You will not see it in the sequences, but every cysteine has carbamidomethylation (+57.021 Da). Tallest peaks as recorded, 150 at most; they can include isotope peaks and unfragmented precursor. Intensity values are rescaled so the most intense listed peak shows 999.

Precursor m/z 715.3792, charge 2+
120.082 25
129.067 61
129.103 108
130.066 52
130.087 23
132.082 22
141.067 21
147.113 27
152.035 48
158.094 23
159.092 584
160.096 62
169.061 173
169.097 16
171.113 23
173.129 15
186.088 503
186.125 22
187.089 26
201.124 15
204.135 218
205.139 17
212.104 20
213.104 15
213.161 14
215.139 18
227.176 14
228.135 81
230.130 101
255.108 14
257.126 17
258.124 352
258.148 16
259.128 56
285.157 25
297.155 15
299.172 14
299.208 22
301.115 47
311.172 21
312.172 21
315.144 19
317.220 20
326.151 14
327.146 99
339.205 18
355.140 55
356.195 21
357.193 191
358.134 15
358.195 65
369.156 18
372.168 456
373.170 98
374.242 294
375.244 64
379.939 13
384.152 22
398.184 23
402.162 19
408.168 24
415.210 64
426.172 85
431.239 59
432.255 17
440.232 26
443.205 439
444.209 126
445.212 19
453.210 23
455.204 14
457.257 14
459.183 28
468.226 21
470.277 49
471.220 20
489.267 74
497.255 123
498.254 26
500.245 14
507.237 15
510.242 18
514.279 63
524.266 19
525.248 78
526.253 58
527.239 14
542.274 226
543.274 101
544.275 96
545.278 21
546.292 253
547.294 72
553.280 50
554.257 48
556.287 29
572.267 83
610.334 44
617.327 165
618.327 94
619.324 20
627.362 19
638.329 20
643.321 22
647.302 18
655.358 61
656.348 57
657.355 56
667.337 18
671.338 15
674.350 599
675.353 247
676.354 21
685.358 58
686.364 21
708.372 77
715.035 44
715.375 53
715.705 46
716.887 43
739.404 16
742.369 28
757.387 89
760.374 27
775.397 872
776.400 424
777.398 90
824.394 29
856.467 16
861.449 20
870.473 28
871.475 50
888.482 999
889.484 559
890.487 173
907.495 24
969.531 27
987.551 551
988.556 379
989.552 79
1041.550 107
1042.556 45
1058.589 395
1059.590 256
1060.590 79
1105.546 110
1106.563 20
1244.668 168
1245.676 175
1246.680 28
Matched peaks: int(GA) at 129.067, y1-H2O+ at 129.103, y1-NH3+ at 130.087, y1+ at 147.113, a2+ at 158.094, immonium W at 159.092, immonium W isotope at 160.096, b2-NH3+ at 169.061, int(AV) at 171.113, b2+ at 186.088, y2-H2O+ at 186.125, b2+ isotope at 187.089, y2+ at 204.135, y2+ isotope at 205.139, int(VI) at 213.161, int(IT) at 215.139, int(GIG) at 228.135, int(WA-CO) at 230.130, int(WA) at 258.124, int(WA) isotope at 259.128, y3-H2O+ at 299.208, int(GAGD) at 301.115, int(QW) at 315.144, y3+ at 317.220, b3-NH3+ at 355.140, int(WAV) at 357.193, int(WAV) isotope at 358.195, b3+ at 372.168, b3+ isotope at 373.170, y4+ at 374.242, y4+ isotope at 375.244, a4+ at 415.210, b4+ at 443.205, b4+ isotope at 444.209, b4+ 2nd isotope at 445.212, int(WAVI) at 470.277, y5+ at 489.267, a5+ at 514.279, b5-H2O+ at 524.266, b5-NH3+ at 525.248, b5+ at 542.274, b5+ isotope at 543.274, y6+ at 546.292, y6+ isotope at 547.294, y7+ at 617.327, y7+ isotope at 618.327, a6+ at 627.362, b6-NH3+ at 638.329, b6+ at 655.358, y8+ at 674.350, y8+ isotope at 675.353, y8+ 2nd isotope at 676.354, precursor++ at 715.375, y9-H2O+ at 757.387, y9+ at 775.397, y9+ isotope at 776.400, y9+ 2nd isotope at 777.398, y10-H2O+ at 870.473, y10+ at 888.482, y10+ isotope at 889.484, y10+ 2nd isotope at 890.487, y11-H2O+ at 969.531, y11+ at 987.551, y11+ isotope at 988.556, y11+ 2nd isotope at 989.552, y12+ at 1058.589, y12+ isotope at 1059.590, y12+ 2nd isotope at 1060.590, y13+ at 1244.668, y13+ isotope at 1245.676, y13+ 2nd isotope at 1246.680
Proposed sequence: GQWAVITGAGDGIGK
Posterior probability: 99%
Elemental formula: C63H100N18O20
Calculated mass: 1428.7361 Da
Bond coverage: 13 of 14
From protein: 17-beta-hydroxysteroid dehydrogenase type 3 (HSD17B3, P37058)
Taxon: Homo sapiens
Residues whose order the peaks leave open: G1-Q2

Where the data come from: Species: Homo sapiens. The experiment used HCD for fragmentation.